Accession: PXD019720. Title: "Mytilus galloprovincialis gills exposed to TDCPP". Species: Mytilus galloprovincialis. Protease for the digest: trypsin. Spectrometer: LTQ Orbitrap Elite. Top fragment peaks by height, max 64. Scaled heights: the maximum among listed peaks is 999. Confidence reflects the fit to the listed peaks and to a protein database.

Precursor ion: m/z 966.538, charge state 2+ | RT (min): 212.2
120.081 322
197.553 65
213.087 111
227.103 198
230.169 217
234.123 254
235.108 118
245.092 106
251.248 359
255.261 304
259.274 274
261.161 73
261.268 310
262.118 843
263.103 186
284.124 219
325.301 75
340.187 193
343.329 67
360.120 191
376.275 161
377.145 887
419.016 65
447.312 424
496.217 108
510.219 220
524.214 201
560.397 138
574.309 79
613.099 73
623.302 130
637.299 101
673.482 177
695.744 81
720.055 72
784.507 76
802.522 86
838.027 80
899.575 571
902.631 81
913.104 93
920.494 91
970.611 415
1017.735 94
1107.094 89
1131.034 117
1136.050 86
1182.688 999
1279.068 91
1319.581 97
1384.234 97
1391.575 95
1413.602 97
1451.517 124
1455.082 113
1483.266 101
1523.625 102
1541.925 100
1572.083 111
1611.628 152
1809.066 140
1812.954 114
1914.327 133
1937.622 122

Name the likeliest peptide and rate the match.
* NFDFLIPDAPELIAK(+229.16), probability 0.99

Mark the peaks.
120.081 → immonium F
213.087 → int. PD
227.103 → int. PE
230.169 → whole tag
234.123 → a(2)
235.108 → int. FD-CO
245.092 → b(2)-NH3
261.161 → int. FL
262.118 → b(2)
263.103 → int. FD
284.124 → int. PDA
340.187 → int. PEL
360.120 → b(3)-NH3
376.275 → y(1)
377.145 → b(3)
447.312 → y(2)
496.217 → a(4)
510.219 → int. PDAPE
524.214 → b(4)
560.397 → y(3)
623.302 → int. PDAPEL
637.299 → b(5)
673.482 → y(4)
784.507 → y(5)-H2O
802.522 → y(5)
899.575 → y(6)
970.611 → y(7)
1182.688 → y(9)

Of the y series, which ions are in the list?
y1, y2, y3, y4, y5, y6, y7 and y9.

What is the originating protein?
Coatomer subunit beta (MGAL_10B014351, A0A8B6F1F4), residues 186 to 200.

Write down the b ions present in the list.
b2, b3, b4 and b5.